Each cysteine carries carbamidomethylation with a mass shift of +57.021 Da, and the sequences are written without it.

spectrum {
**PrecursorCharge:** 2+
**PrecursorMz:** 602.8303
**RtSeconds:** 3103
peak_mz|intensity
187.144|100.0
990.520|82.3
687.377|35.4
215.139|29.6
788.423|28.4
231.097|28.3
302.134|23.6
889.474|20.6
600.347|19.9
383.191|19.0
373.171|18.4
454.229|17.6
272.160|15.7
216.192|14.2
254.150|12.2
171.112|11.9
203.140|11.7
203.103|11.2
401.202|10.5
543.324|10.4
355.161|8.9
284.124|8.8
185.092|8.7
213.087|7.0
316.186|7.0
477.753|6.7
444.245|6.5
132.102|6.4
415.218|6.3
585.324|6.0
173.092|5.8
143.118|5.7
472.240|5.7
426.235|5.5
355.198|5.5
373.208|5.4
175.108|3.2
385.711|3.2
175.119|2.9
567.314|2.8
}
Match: TITTTSGPGTLR
Estimated confidence: high
Precursor mass error: +0.1 ppm
Share of listed intensity explained: 61%
Cleavages seen: 7 of 11
Observed mass: 1203.646 Da
Ions assigned: 175.12 is y1 +R; 543.32 is y5; 600.35 is y6 +G; 687.38 is y7 +S; 788.42 is y8 +T; 889.47 is y9 +T; 990.52 is y10 +T; 215.14 is b2 +TI; 316.19 is b3 +T; 385.71 is y8-H2O++; 187.14 is a2; 175.11 is int. TT-CO; 185.09 is int. TT-H2O; 203.10 is int. TT; 254.15 is int. GTL-H2O; 272.16 is int. GTL

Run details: The sample: organism: microbial mat metagenome (Epsilon- and Gammaproteobacteria); material: filamentous microbial biofilm; setting: shallow-water marine gas vent, about 3 m depth; extract: total protein, Laemmli buffer and urea, in-gel trypsin digest; method: label-free nanoLC-MS/MS, C18, Q Exactive HF, data-dependent acquisition. The protease used was trypsin.